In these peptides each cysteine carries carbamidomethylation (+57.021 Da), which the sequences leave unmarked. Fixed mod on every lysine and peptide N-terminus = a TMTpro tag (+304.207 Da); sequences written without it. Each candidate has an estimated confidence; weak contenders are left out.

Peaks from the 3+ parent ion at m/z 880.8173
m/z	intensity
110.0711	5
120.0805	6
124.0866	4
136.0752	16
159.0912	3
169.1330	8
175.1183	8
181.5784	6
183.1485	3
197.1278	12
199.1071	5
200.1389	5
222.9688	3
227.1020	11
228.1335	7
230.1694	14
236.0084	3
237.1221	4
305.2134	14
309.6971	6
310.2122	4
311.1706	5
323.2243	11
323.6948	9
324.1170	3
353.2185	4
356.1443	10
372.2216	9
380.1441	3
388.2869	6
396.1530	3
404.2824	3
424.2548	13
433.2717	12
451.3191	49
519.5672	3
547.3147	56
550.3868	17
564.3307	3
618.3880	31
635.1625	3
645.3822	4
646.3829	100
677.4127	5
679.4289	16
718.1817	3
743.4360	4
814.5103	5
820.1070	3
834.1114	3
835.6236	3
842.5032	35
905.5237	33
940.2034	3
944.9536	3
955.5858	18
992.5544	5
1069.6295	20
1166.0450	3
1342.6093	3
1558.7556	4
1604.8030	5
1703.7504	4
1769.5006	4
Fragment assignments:
- 451.3191: y1
- 550.3868: y2
- 679.4289: y3
- 905.5237: y5
- 992.5544: y6
- 433.2717: b1
- 547.3147: b2
- 646.3829: b3
- 743.4360: b4
- 842.5032: b5
- 955.5858: b6
- 1069.6295: b7
- 618.3880: a3
- 814.5103: a5
- 169.1330: internal VP-CO
- 197.1278: internal VP
- 199.1071: internal PE-CO
- 200.1389: internal IN-CO
- 227.1020: internal PE
- 228.1335: internal IN
- 310.2122: internal PVI
- 311.1706: internal NVP
- 356.1443: internal PEE
- 380.1441: internal TYD
- 424.2548: internal PVIN
- 136.0752: imm(Y)
- 305.2134: tag ion
Suggested sequence: QNVPVINITYDSSPEEVK
Probability correct: 99%
Modifications: only the fixed ones
Molecular formula: C105[13C]14H192N24[15N]4O38
Explained intensity: 75%
Backbone bonds with an ion: 12 of 17
Order not shown by the fragments: I8-S12, P14-E15

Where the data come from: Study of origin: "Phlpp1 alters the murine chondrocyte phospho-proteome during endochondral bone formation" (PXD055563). The sample comes from Mus musculus. Sample conditions: material: chondrocytes; extract: total protein (unenriched); fraction: 02. Protease used: trypsin. Data were collected on Orbitrap Fusion Lumos.